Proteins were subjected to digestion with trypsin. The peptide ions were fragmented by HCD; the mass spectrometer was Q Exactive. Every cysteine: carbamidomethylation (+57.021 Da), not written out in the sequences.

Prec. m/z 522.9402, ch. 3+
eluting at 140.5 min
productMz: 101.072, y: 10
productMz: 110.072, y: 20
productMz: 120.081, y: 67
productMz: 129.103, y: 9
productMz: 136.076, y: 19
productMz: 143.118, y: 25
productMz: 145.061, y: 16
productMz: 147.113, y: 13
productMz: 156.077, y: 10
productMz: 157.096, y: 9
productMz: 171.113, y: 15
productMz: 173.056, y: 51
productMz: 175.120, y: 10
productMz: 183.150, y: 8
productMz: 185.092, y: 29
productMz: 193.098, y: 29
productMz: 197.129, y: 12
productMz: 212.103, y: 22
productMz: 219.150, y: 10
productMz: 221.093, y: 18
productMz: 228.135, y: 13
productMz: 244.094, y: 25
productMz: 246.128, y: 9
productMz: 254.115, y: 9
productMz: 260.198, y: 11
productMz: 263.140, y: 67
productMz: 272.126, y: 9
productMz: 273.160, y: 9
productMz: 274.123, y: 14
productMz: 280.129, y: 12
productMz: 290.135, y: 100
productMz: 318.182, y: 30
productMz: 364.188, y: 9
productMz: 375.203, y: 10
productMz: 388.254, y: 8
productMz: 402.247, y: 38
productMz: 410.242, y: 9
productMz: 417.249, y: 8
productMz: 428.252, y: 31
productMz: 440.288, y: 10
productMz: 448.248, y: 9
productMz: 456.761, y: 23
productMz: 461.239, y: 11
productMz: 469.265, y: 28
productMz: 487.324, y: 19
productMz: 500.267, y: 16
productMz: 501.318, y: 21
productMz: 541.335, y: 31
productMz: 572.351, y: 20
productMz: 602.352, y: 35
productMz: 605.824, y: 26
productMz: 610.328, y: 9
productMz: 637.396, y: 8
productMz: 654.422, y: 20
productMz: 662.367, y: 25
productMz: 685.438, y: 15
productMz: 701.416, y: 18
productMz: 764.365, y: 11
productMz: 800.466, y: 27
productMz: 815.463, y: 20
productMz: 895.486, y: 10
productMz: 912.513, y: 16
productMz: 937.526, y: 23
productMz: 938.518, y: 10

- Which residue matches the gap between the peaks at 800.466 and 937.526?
  A difference of 137.060 is observed; it matches histidine (H), residue mass 137.059.

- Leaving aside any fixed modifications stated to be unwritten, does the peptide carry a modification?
  No modification to report.

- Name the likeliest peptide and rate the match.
  DGALCIHDLAVGLGR - 99%

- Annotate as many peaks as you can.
  y(1) 175.120, y(4) 402.247, y(5) 501.318, y(6) 572.351, y(7) 685.438, y(8) 800.466, y(9) 937.526, y(9) 2+ 469.265, y(11) 2+ 605.824, y(12) 2+ 662.367, b(2) 173.056, b(3) 244.094, a(2) 145.061, internal-AVG 228.135, imm(H) 110.072

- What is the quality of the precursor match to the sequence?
  We calculate m/z 522.9401, so the error is +0.2 ppm.

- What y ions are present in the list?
  y1, y4, y5, y6, y7, y8, y9, y11 and y12.

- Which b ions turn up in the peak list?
  b2 and b3.

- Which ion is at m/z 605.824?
  Ion: y(11) 2+. m/z: 605.824. Corresponds to the last 11 residues (CIHDLAVGLGR), charge 2+.